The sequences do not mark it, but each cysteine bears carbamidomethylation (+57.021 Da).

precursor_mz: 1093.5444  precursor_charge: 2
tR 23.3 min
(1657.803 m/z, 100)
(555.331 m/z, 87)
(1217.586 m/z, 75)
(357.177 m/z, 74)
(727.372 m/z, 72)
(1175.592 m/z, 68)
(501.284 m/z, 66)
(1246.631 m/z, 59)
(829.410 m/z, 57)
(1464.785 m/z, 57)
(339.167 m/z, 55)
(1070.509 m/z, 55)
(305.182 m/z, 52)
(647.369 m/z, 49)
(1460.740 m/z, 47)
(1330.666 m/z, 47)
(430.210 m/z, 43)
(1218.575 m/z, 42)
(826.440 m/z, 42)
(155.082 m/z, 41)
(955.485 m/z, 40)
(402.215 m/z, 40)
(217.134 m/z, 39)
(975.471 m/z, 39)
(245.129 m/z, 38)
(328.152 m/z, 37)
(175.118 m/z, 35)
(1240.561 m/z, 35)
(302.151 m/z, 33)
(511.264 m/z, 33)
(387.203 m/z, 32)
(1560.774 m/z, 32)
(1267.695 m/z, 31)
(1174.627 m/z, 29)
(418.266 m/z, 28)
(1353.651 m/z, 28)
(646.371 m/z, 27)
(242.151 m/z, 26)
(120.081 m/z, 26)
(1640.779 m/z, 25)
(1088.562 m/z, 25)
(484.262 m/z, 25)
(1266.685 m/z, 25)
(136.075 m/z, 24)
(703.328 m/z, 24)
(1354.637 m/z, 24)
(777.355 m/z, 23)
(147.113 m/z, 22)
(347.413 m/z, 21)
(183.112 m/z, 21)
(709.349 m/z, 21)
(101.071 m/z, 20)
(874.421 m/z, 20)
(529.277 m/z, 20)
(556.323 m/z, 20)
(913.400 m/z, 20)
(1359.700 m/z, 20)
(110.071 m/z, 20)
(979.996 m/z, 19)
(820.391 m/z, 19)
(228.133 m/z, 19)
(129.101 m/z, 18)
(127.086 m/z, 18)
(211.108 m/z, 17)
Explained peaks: 110.071 immonium H, 120.081 immonium F, 129.101 a2, 147.113 y1, 228.133 b3, 302.151 int GPF, 305.182 y3, 328.152 int PTE, 418.266 y4, 501.284 a6, 511.264 b6-H2O, 529.277 b6, 555.331 y5, 703.328 int PTELFD, 727.372 b8, 820.391 y15-H2O++, 826.440 y8, 829.410 y15++, 955.485 y9, 1070.509 y10, 1217.586 y11, 1330.666 y12, 1560.774 y14, 1640.779 y15-NH3, 1657.803 y15
Proposed peptides: {"VGAGPFPTELFDEVGDHLGTK": "99%"}
Formula: C99H148N24O32; Precursor error: +2.3 ppm; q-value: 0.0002; Species: Vibrio cholerae; Observed mass: 2185.074 Da; Residues the ladder does not order: V1-A3, G4-F6, V14-D16, G19-T20

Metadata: Organism(s): Vibrio cholerae O1 biovar El Tor str. N16961. Membrane fractions of Vibrio cholerae wild type, a glpG deletion mutant and an rssP insertion mutant were compared by label-free proteomics. The aim was to find proteins that need the rhomboid proteases GlpG or RssP for membrane localization. Sample details: strain: N16961; material: membrane fraction; fraction: gel band 10. Protein digestion was performed with trypsin. The data come from Orbitrap Fusion Lumos.